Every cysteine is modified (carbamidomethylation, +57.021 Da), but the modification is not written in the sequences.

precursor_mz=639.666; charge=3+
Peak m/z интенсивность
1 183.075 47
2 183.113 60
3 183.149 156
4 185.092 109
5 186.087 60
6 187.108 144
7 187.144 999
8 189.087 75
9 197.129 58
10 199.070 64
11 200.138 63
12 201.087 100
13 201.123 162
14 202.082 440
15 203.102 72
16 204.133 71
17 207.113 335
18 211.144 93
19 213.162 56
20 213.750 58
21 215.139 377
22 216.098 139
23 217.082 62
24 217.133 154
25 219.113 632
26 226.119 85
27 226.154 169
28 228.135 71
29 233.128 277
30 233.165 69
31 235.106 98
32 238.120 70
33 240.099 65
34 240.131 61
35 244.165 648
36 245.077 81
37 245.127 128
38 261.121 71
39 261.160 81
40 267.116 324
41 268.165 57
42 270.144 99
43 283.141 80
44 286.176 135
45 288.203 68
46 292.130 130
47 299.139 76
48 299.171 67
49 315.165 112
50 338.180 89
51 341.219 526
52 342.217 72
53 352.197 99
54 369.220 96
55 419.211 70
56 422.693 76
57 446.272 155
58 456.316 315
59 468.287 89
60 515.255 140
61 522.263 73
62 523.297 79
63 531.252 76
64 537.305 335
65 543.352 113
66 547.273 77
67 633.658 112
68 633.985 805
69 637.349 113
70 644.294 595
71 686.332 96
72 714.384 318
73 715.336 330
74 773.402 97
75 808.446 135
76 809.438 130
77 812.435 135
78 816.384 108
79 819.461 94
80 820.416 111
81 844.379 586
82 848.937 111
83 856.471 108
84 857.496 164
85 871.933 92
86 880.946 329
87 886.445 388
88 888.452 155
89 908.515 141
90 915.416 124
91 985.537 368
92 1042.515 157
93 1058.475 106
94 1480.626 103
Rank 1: RSEAAEAEASALREALSR (fairly confident, 90%)
Mods: none
Calculated mass: 1915.9712 Da
Intensity explained: 29%
Protein match: NUP-1 protein (LMXM_27_1820, E9AZ84)
Species: Leishmania mexicana
Order taken from the database: S2-A5, S10-E14, A15-S17
Labelled peaks: y4 = 446.272, y10 2+ = 537.305, y12 2+ = 637.349, y17 2+ = 880.946, b5 = 515.255, b6 = 644.294, b7 = 715.336, b8 = 844.379, b8 2+ = 422.693, b9 = 915.416, b17 2+ = 871.933, y2-NH3 = 245.127, y6-NH3 = 714.384, y9-NH3 = 985.537, a8 = 816.384, p-H2O 3+ = 633.658, p-NH3 3+ = 633.985

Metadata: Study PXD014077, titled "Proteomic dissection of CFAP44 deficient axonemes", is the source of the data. The sample derives from Leishmania mexicana MHOM/GT/2001/U1103. Proteins were subjected to digestion with trypsin. Fragmentation was carried out by HCD, with Q Exactive as the instrument.